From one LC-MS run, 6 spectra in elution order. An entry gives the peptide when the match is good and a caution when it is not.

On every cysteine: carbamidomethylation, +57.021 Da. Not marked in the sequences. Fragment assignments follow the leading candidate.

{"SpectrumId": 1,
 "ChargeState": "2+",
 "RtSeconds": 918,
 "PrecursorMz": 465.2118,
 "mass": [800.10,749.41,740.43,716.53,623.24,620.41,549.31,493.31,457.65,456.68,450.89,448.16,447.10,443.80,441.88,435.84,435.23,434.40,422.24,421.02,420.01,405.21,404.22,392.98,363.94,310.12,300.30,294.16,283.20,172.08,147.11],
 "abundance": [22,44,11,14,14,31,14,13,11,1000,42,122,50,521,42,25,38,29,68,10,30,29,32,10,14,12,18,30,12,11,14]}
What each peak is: y1 +K at 147.11; y5 at 620.41; y6 +E at 749.41; precursor-H2O²⁺ at 456.68
Sequence: (+43.01)-HEAEICK
Probability correct: 75%
Other contenders: none of these - 25%

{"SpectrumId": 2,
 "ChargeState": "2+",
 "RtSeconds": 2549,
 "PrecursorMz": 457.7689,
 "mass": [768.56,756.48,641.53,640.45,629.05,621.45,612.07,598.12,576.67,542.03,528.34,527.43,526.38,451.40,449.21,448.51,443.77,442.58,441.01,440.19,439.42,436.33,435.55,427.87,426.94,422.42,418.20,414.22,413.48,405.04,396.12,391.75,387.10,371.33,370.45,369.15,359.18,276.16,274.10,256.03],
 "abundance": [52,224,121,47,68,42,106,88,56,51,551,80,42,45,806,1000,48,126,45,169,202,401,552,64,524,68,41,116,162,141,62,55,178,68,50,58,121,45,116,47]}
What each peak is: y4 at 528.34; y5 +L at 641.53; y6 +D at 756.48; y7²⁺ +S at 422.42; b3 +ASD at 274.10; b4 +L at 387.10; b7 +PK(+43.01)I at 768.56; y3-NH3 at 414.22; b3-H2O at 256.03; b4-H2O at 369.15; a4 at 359.18; precursor-H2O²⁺ at 448.51
Sequence: ASDLPK(+43.01)IK
Probability correct: 85%
Other contenders: none of these - 15%
Modifications: carbamylation on K6
Calculated monoisotopic mass: 913.5233 Da
Bonds covered: 5 of 7
Species: Bacillus subtilis

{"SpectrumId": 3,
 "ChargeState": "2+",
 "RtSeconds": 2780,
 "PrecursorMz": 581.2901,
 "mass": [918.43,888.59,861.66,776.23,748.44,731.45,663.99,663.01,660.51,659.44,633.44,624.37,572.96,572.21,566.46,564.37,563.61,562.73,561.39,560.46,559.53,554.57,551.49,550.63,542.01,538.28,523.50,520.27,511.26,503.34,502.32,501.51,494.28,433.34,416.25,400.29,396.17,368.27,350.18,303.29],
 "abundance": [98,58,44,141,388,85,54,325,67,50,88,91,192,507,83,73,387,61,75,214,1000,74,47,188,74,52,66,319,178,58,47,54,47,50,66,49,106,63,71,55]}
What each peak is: y3 +K(+43.01)DK at 433.34; y4 +S at 520.27; y5 +L at 633.44; y6 +D at 748.44; y7 +I at 861.66; y8 +G at 918.43; y3-NH3 at 416.25; y4-NH3 at 503.34; y6-NH3 at 731.45; b4-H2O at 396.17; b5-H2O at 511.26; b6-H2O at 624.37; precursor-H2O²⁺ at 572.21
Sequence: ENGIDLSK(+43.01)DK
Probability correct: 85%
Other contenders: none of these - 15%
Modifications: carbamylation on K8
Calculated monoisotopic mass: 1160.5673 Da
Bonds covered: 6 of 9
Species: Bacillus subtilis

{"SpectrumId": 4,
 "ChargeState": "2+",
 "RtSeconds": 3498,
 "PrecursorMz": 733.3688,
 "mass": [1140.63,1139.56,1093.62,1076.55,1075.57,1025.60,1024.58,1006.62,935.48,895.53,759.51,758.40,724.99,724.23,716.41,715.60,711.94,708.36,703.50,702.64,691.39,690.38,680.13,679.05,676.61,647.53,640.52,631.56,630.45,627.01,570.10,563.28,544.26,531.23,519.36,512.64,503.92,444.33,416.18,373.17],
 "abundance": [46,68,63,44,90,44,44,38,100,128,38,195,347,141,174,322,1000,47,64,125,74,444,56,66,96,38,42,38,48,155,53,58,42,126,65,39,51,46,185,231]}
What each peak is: y3 +PEK at 373.17; y4 +A at 444.33; y5 +S at 531.23; y6 +V at 630.45; y8 +GA at 758.40; y9 +H at 895.53; y10 +E at 1024.58; y11 +D at 1139.56; y12²⁺ +L at 627.01; y13²⁺ +V at 676.61; b6 at 708.36; b9 +GAV at 935.48; b11 +SA at 1093.62; y10-H2O at 1006.62; b6-H2O at 690.38; b11-H2O at 1075.57; precursor-H2O²⁺ at 724.23; b6-H2O M+1 at 691.39; y8 M+1 at 759.51; y11 M+1 at 1140.63
Sequence: (+43.01)-AVLDEHGAVSAPEK
Probability correct: 85%
Other contenders: none of these - 15%
Modifications: carbamylation on the N-terminus
Calculated monoisotopic mass: 1464.7209 Da
Bonds covered: 10 of 13
Species: Bacillus subtilis

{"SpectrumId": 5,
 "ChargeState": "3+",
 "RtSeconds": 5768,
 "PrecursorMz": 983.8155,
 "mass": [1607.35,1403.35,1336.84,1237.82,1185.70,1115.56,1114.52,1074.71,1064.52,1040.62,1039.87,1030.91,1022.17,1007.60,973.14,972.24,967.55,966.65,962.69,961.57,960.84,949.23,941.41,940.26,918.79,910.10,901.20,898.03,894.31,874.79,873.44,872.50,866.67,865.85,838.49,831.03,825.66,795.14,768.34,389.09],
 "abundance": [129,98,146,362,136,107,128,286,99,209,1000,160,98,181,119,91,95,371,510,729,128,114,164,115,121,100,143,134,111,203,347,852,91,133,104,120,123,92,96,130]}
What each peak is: none made
Sequence: unknown

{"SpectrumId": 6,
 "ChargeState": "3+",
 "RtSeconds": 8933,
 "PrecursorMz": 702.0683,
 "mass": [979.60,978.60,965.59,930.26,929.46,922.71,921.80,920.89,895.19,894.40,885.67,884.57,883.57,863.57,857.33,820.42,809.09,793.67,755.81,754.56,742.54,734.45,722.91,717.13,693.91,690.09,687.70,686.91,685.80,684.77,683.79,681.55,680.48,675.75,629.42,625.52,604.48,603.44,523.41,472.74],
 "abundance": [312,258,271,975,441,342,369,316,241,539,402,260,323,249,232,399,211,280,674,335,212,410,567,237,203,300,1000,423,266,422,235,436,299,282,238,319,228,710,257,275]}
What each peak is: y6 at 629.42; y7 +I at 742.54; y15²⁺ at 809.09; b7 at 885.67; b17²⁺ at 930.26; b18²⁺ +V at 979.60; b14-H2O²⁺ at 793.67
Sequence: (+43.01)-IAFLQLRDGTGFIQGVVVK
Probability correct: 35%
Other contenders: none of these - 65%

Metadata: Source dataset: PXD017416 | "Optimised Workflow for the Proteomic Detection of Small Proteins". Material from Bacillus subtilis subsp. subtilis str. 168 was analysed. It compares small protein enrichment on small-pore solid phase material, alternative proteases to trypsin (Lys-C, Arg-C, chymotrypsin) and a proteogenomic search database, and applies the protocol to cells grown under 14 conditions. Peptides were produced with trypsin as the protease. Ions fragmented via CID. Fragment m/z values are accurate only to about 0.5.